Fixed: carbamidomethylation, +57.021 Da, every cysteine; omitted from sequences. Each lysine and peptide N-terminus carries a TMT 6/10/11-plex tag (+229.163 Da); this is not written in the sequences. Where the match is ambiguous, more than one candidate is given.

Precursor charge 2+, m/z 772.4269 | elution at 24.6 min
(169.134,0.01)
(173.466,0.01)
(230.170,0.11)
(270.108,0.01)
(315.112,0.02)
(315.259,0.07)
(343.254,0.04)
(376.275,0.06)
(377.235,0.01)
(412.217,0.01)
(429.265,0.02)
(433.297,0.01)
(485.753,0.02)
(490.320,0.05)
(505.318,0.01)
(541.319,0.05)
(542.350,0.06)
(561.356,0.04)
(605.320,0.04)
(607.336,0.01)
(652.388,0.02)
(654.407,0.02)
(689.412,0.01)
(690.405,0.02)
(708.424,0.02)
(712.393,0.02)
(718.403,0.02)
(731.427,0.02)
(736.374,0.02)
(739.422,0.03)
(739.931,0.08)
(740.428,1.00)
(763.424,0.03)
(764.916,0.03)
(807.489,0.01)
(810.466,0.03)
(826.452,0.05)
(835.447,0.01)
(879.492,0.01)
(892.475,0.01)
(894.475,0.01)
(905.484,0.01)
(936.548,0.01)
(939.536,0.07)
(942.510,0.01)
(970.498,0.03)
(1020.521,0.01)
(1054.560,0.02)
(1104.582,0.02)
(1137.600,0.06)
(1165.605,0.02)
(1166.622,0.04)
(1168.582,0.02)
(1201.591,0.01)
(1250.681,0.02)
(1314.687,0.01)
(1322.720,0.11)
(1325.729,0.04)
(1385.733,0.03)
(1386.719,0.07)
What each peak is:
376.28  y1
505.32  y2
652.39  y3
739.42  y4
826.45  y5
939.54  y6
1054.56  y7
1201.59  y8
343.25  b1
605.32  b3
718.40  b4
892.48  b6
1168.58  b8
1137.60  y8-CH4SO
541.32  b3-CH4SO
654.41  b4-CH4SO
1104.58  b8-CH4SO
315.26  a1
690.41  a4
740.43  p-CH4SO++
763.42  p-H2O++
230.17  tag ion
Ranked matches:
1. IM[+15.9949]DISSFEK: 99%
Error: +1.5 ppm | Backbone bonds with an ion: 8 of 8 | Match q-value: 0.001 | Protein match: Large ribosomal subunit protein eL22 (CHLRE_07g357850v5, A8JI94) | Location: 33-41

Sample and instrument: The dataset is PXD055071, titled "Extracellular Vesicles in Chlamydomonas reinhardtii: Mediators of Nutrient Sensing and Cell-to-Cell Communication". The sample was sourced from Chlamydomonas reinhardtii. Sample conditions: material: extracellular vesicles from culture medium. The enzyme used for digestion was trypsin. Instrument: Orbitrap Fusion, HCD.